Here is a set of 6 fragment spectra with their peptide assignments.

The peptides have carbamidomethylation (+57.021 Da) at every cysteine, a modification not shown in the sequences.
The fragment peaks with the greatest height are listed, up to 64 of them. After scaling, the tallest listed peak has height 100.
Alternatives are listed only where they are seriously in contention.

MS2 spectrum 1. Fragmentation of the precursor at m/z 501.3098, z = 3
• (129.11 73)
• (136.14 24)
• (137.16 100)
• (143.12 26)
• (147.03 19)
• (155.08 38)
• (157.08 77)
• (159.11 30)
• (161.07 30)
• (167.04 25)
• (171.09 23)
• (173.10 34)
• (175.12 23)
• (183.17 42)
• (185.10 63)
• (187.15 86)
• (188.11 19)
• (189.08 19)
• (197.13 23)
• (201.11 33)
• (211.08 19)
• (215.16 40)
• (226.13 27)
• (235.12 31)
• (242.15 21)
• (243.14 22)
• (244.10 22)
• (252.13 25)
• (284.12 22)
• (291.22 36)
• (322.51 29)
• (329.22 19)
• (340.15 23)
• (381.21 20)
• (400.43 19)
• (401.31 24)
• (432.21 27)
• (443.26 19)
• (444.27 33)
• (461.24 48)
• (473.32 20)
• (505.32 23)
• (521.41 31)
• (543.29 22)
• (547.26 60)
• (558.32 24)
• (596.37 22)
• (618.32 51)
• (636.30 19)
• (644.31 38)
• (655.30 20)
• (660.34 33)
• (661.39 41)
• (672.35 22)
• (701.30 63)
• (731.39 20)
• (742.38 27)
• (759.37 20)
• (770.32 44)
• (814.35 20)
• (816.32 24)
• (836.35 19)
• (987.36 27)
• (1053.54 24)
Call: K[+8.0142]NPLPPSVGVVDK[+8.0142]K[+8.0142]
Est. probability: 0.99
Lower-ranked matches: nothing close
Interpreted peaks: 137.16 y1-H2O | 461.24 b4 | 661.39 y6 | 155.08 y1 | 291.22 y2 | 521.41 y10++ | 742.38 b7 | 558.32 b5 | 505.32 y4 | 655.30 b6 | 381.21 y7++ | 443.26 b4-H2O

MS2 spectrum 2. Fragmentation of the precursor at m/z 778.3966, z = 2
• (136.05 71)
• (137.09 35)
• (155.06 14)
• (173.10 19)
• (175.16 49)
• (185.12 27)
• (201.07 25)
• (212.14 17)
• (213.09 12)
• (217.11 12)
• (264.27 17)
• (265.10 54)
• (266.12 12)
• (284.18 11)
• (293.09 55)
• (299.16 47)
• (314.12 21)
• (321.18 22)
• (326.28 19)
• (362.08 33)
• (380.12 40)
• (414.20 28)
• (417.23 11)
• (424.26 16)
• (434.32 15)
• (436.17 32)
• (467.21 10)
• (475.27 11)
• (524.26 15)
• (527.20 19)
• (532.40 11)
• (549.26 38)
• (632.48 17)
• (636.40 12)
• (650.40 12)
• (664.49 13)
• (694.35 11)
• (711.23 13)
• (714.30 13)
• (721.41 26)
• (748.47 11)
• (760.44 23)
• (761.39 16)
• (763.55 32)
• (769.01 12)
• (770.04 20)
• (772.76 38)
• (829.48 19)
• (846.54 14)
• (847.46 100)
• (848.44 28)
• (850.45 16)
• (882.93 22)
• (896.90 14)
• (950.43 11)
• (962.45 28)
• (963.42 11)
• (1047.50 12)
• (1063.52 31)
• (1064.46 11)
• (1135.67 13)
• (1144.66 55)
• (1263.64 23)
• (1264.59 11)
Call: YESLTDPSK[+8.0142]LDSGK[+8.0142]
Est. probability: 0.99
Lower-ranked matches: nothing close
Interpreted peaks: 847.46 y8 | 293.09 b2 | 265.10 a2 | 299.16 y3 | 380.12 b3 | 362.08 b3-H2O | 1063.52 y10 | 414.20 y4 | 848.44 y8 13C | 962.45 y9 | 1263.64 y12 | 527.20 y5 | 829.48 y8-H2O | 212.14 y2 | 632.48 y12++ | 424.26 y8++ | 155.06 y1 | 1064.46 y10 13C | 963.42 y9 13C | 475.27 b4-H2O | 532.40 y10++ | 1264.59 y12 13C

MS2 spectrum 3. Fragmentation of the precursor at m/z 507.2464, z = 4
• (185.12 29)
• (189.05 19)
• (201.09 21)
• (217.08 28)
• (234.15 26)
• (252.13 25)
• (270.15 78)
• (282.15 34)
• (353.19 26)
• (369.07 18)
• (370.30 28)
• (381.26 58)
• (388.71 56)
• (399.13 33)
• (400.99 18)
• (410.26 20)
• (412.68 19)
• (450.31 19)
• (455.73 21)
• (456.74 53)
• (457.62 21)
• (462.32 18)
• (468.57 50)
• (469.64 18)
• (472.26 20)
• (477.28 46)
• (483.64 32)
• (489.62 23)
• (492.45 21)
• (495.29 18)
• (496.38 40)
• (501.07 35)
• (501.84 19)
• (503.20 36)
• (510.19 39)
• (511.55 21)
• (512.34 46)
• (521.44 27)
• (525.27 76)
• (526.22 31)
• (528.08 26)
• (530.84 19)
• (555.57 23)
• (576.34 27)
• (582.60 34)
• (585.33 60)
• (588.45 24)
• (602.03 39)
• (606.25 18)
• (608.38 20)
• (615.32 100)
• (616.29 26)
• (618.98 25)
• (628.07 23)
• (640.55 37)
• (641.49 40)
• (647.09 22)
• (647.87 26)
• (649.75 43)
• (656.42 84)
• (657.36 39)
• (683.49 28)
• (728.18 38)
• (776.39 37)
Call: R[+10.0083]DAGDK[+8.0142]DK[+8.0142]EQELSEEDK[+8.0142]
Est. probability: 0.99
Lower-ranked matches: nothing close
Interpreted peaks: 615.32 y5 | 270.15 y2 | 525.27 b5 | 585.33 b10++ | 388.71 b7++ | 456.74 b8++ | 649.75 b11++ | 776.39 b7 | 282.15 b2 | 582.60 y15+++ | 399.13 y3 | 526.22 b5 13C | 683.49 y11++ | 521.44 b9++ | 616.29 y5 13C | 353.19 b3 | 252.13 y2-H2O | 410.26 b4

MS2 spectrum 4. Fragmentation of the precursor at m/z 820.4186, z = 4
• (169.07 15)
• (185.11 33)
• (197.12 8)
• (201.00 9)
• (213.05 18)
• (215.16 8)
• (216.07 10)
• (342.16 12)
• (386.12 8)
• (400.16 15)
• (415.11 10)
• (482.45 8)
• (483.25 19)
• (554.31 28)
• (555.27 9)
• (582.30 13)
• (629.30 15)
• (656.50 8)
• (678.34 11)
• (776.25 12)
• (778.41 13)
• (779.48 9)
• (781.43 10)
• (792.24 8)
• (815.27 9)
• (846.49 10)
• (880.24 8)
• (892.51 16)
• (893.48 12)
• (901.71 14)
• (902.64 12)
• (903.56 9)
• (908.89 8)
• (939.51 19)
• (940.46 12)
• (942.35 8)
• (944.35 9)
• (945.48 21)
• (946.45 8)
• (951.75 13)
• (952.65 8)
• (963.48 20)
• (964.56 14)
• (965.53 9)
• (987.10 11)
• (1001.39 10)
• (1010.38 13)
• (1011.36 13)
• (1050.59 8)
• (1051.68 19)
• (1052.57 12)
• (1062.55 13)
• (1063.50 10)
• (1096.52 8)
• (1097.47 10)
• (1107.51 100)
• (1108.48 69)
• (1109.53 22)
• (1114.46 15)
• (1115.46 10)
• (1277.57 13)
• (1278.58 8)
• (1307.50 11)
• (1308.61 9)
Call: MK[+8.0142]EIAEAYLGYPVTNAVITVPAYFNDSQR[+10.0083]
Est. probability: 0.99
Lower-ranked matches: nothing close
Interpreted peaks: 1107.51 y9 | 1108.48 y9 13C | 185.11 y1 | 554.31 y9++ | 939.51 y7 | 400.16 y3 | 1114.46 b10 | 629.30 y5 | 1010.38 y8 | 1277.57 b11 | 776.25 y6 | 940.46 y7 13C | 1307.50 y11 | 781.43 b7 | 1001.39 y18++ | 1115.46 b10 13C | 1097.47 b10-NH3 | 944.35 b8 | 1308.61 y11 13C | 1278.58 b11 13C | 1096.52 b10-H2O

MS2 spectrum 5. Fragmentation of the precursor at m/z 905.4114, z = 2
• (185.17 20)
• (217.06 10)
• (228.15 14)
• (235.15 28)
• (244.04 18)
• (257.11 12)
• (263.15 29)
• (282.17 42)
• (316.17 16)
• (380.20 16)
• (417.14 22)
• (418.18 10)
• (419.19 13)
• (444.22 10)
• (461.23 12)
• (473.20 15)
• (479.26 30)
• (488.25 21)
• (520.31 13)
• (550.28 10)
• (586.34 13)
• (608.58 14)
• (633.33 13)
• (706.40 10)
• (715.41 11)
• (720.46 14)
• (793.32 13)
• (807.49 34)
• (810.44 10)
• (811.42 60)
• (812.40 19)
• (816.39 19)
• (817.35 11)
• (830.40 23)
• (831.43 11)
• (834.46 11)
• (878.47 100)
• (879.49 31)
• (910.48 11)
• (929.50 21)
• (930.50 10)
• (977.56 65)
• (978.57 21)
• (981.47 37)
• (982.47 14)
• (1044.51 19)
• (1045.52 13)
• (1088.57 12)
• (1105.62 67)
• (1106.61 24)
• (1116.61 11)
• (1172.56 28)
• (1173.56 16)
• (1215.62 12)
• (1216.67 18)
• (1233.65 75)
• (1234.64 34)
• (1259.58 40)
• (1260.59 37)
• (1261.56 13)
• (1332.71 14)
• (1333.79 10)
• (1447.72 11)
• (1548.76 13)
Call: MTNGFSGADLTEICQR[+10.0083]
Est. probability: 0.99
Lower-ranked matches: nothing close
Interpreted peaks: 1259.58 y11 | 1260.59 y11 13C | 1172.56 y10 | 929.50 y7 | 185.17 y1 | 1044.51 y8 | 816.39 y6 | 1173.56 y10 13C | 473.20 y3 | 586.34 y4 | 1045.52 y8 13C | 817.35 y6 13C | 715.41 y5 | 930.50 y7 13C

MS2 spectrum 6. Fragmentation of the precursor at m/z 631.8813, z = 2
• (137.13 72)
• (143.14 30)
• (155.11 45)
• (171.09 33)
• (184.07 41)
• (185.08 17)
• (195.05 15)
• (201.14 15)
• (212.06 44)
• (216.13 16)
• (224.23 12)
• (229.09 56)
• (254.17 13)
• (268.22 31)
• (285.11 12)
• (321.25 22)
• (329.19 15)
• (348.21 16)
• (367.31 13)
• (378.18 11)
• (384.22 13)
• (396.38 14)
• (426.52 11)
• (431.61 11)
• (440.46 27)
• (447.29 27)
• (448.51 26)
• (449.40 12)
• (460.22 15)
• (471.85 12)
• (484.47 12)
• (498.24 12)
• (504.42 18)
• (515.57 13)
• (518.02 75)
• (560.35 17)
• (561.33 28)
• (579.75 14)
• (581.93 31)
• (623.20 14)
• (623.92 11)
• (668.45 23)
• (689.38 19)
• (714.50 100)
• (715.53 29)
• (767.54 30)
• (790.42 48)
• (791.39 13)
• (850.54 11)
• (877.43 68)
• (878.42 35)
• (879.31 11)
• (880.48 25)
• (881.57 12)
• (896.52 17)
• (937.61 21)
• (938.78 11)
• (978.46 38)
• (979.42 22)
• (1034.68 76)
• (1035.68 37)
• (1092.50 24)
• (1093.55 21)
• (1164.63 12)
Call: NNPSK[+8.0142]PLHVIK[+8.0142]
Est. probability: 0.99
Lower-ranked matches: nothing close
Interpreted peaks: 714.50 y6 | 1034.68 y9 | 518.02 y9++ | 137.13 y1-H2O | 229.09 b2 | 155.11 y1 | 212.06 b2-NH3 | 1035.68 y9 13C | 268.22 y2 | 715.53 y6 13C | 937.61 y8 | 504.42 y4 | 896.52 b8 | 201.14 a2 | 367.31 y3 | 938.78 y8 13C | 850.54 y7

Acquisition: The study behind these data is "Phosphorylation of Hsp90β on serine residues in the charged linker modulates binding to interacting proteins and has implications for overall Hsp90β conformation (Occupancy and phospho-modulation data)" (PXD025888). Sample species: Homo sapiens. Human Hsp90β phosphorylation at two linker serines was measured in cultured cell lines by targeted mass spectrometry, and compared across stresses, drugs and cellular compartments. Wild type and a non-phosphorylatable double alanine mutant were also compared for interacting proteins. The instrument in this experiment was Orbitrap Fusion. Fragment tolerance: 0.5 m/z.